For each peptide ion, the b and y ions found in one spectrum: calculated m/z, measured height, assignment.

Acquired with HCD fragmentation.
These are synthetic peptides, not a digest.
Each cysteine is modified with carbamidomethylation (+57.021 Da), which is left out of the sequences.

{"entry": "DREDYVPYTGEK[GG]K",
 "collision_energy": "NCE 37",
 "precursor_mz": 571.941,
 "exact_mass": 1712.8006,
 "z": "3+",
 "mass": [1038.453, 936.479, 839.426, 778.337, 679.268, 676.362, 575.315, 570.254, 518.293, 516.205, 468.743, 401.178, 389.251, 272.135, 147.113],
 "relInt": [2, 25, 21, 55, 100, 44, 22, 2, 6, 96, 7, 7, 27, 2, 2],
 "annotation": ["b8", "y7", "y6", "b6", "b5", "y5", "y4", "b9^2", "y3", "b4", "y7^2", "b3", "y2", "b2", "y1"]}

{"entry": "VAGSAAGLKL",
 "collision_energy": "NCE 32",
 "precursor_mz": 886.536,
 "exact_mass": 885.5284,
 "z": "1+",
 "mass": [787.467, 755.441, 716.430, 659.409, 627.346, 572.377, 514.262, 501.340, 457.241, 430.302, 386.203, 373.281, 315.166, 260.197, 228.134, 171.113],
 "relInt": [26, 27, 56, 20, 63, 35, 77, 90, 51, 100, 34, 19, 16, 94, 9, 17],
 "annotation": ["y9", "b9", "y8", "y7", "b8", "y6", "b7", "y5", "b6", "y4", "b5", "y3", "b4", "y2", "b3", "b2"]}

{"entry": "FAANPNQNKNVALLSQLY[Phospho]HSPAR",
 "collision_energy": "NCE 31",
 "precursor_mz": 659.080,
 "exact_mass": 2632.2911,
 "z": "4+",
 "mass": [1435.709, 1364.672, 1251.588, 1138.504, 1115.560, 1067.034, 1010.012, 985.485, 945.983, 923.414, 888.961, 857.390, 829.415, 824.914, 810.329, 805.736, 782.057, 767.893, 744.042, 718.358, 711.692, 682.840, 626.298, 569.756, 567.300, 550.268, 526.240, 512.264, 462.210, 430.241, 405.668, 404.193, 343.209, 290.150, 284.154, 246.156, 219.113, 175.119],
 "relInt": [2, 2, 9, 23, 10, 4, 2, 2, 9, 18, 6, 2, 17, 11, 30, 31, 24, 8, 100, 35, 10, 22, 26, 35, 19, 4, 8, 2, 9, 17, 5, 9, 14, 19, 4, 1, 71, 10],
 "annotation": ["y12", "y11", "y10", "y9", "y19^2", "y18^2", "y17^2", "b9", "y16^2", "y7", "y15^2", "b8", "y22^3", "y14^2", "y6", "y21^3", "y20^3", "y13^2", "y19^3", "y12^2", "y18^3", "y11^2", "y10^2", "y9^2", "y5", "b10^2", "y8^2", "y13^3", "y7^2", "y4", "y6^2", "b4", "y3", "b3", "y5^2", "y2", "b2", "y1"]}

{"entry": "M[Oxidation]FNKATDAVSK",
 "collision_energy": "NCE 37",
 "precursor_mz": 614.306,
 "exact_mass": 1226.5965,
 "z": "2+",
 "mass": [933.500, 819.457, 691.362, 620.325, 537.249, 519.277, 467.254, 404.250, 333.213, 234.145, 147.113],
 "relInt": [19, 7, 83, 29, 14, 15, 8, 28, 16, 100, 45],
 "annotation": ["y9", "y8", "y7", "y6", "b4", "y5", "y9^2", "y4", "y3", "y2", "y1"]}

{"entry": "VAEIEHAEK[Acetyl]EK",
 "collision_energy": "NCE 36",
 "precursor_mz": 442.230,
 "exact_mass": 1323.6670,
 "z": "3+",
 "mass": [1025.526, 912.442, 879.421, 783.400, 750.378, 646.341, 613.307, 577.788, 575.304, 513.267, 456.725, 446.261, 392.203, 300.155, 276.155, 171.113, 147.113],
 "relInt": [14, 36, 10, 74, 17, 100, 18, 3, 41, 13, 12, 57, 78, 30, 16, 34, 39],
 "annotation": ["y8", "y7", "b8", "y6", "b7", "y5", "y10^2", "y9^2", "y4", "y8^2", "y7^2", "y3", "y6^2", "b3", "y2", "b2", "y1"]}

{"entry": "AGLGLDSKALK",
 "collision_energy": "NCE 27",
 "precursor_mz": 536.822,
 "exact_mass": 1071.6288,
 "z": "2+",
 "mass": [1001.599, 944.578, 926.531, 831.493, 813.446, 774.472, 742.409, 661.388, 614.314, 546.361, 527.282, 501.303, 472.792, 459.329, 416.250, 412.255, 407.227, 387.740, 331.234, 299.171, 260.197, 242.150, 147.113, 129.066],
 "relInt": [3, 8, 22, 100, 14, 28, 4, 61, 1, 22, 7, 71, 96, 4, 68, 10, 1, 6, 11, 25, 9, 20, 31, 5],
 "annotation": ["y10", "y9", "b10", "y8", "b9", "y7", "b8", "y6", "b7", "y5", "b6", "y10^2", "y9^2", "y4", "y8^2", "b5", "b9^2", "y7^2", "y3", "b4", "y2", "b3", "y1", "b2"]}

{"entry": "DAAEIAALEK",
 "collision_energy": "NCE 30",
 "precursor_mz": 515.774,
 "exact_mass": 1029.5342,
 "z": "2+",
 "mass": [844.477, 773.440, 644.398, 642.309, 571.272, 531.314, 500.235, 460.277, 422.742, 389.239, 387.151, 322.703, 276.155, 258.108, 187.071, 147.113],
 "relInt": [76, 74, 91, 2, 2, 68, 3, 21, 6, 15, 29, 3, 14, 42, 100, 15],
 "annotation": ["y8", "y7", "y6", "b7", "b6", "y5", "b5", "y4", "y8^2", "y3", "b4", "y6^2", "y2", "b3", "b2", "y1"]}

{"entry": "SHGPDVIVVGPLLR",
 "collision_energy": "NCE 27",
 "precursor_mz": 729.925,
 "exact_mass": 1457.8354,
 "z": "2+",
 "mass": [1234.752, 1177.730, 1080.678, 965.651, 961.510, 904.489, 866.582, 805.420, 753.498, 706.352, 686.409, 654.430, 617.880, 593.268, 555.361, 498.340, 494.199, 282.120, 225.098, 175.119],
 "relInt": [65, 23, 2, 9, 1, 7, 22, 7, 20, 10, 17, 15, 4, 16, 22, 4, 8, 29, 100, 5],
 "annotation": ["y12", "y11", "y10", "y9", "b10", "b9", "y8", "b8", "y7", "b7", "y13^2", "y6", "y12^2", "b6", "y5", "y4", "b5", "b3", "b2", "y1"]}

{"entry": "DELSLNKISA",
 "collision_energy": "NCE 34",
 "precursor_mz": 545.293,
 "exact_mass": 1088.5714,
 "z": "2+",
 "mass": [913.499, 845.509, 800.415, 732.425, 672.320, 645.393, 558.277, 532.309, 500.769, 445.193, 423.258, 418.266, 358.161, 245.077, 177.087],
 "relInt": [14, 9, 3, 22, 3, 11, 2, 13, 1, 9, 2, 8, 14, 100, 39],
 "annotation": ["b8", "y8", "b7", "y7", "b6", "y6", "b5", "y5", "b9^2", "b4", "y8^2", "y4", "b3", "b2", "y2"]}

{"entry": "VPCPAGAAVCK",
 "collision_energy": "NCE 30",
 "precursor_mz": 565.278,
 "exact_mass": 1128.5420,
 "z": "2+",
 "mass": [1030.481, 933.428, 823.413, 773.397, 724.345, 676.345, 605.308, 548.286, 515.744, 477.249, 467.218, 406.212, 387.202, 357.159, 307.143, 197.128, 147.113],
 "relInt": [4, 28, 3, 100, 7, 7, 11, 4, 83, 3, 28, 4, 13, 29, 16, 13, 17],
 "annotation": ["y10", "y9", "b9", "y8", "b8", "y7", "y6", "y5", "y10^2", "y4", "y9^2", "y3", "y8^2", "b3", "y2", "b2", "y1"]}